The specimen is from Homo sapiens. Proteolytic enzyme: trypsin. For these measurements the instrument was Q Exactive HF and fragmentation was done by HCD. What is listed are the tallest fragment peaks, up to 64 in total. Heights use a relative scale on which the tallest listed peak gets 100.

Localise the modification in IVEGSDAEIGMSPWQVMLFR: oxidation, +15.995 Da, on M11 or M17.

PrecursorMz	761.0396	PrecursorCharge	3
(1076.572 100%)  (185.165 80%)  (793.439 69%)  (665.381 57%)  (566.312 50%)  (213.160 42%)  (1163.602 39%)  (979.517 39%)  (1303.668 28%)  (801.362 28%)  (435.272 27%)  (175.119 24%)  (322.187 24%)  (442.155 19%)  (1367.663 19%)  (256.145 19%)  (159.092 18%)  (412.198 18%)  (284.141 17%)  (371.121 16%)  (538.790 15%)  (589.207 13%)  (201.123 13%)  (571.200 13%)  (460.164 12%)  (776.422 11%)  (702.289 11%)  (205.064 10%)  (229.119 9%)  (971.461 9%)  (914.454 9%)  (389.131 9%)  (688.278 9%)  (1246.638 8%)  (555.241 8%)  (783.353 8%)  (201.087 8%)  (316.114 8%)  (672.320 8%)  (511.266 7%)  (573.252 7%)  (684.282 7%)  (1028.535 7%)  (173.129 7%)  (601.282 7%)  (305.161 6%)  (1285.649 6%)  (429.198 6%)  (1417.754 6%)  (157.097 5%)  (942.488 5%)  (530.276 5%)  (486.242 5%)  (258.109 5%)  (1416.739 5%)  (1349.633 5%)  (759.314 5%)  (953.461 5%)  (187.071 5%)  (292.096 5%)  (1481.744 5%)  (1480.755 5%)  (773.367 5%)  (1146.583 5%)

The modified residue is M11: IVEGSDAEIGM[+15.9949]SPWQVMLFR. M11 accounts for y5 at 665.381, y6 at 793.439 and y8 at 1076.572, which M17 cannot do.

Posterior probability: 99%
Peak labels:
* 1076.572 = y8
* 185.165 = a2
* 793.439 = y6
* 665.381 = y5
* 566.312 = y4
* 213.160 = b2
* 1163.602 = y9
* 979.517 = y7
* 1303.668 = y11-CH4SO
* 801.362 = b8
* 435.272 = y3
* 175.119 = y1
* 322.187 = y2
* 1367.663 = y11
* 256.145 = int. PW-CO
* 159.092 = Imm-W
* 412.198 = int. PWQ
* 284.141 = int. PW
* 538.790 = y8^2
* 201.123 = int. VE-CO
* 205.064 = int. GM[+15.9949]
* 229.119 = int. VE
* 971.461 = b10
* 914.454 = b9
* 389.131 = int. EGSD
* 1246.638 = y10-CH4SO
* 783.353 = b8-H2O
* 201.087 = int. AE
* 316.114 = int. DAE
* 672.320 = b7
* 511.266 = int. PWQV
* 601.282 = b6
* 305.161 = y2-NH3
* 429.198 = int. DAEI
* 1417.754 = y12-CH4SO+i
* 530.276 = y8-NH3^2
* 1416.739 = y12-CH4SO
* 953.461 = b10-H2O
* 187.071 = int. EG
* 292.096 = int. GM[+15.9949]S
* 1480.755 = y12
* 773.367 = a8
* 1146.583 = y9-NH3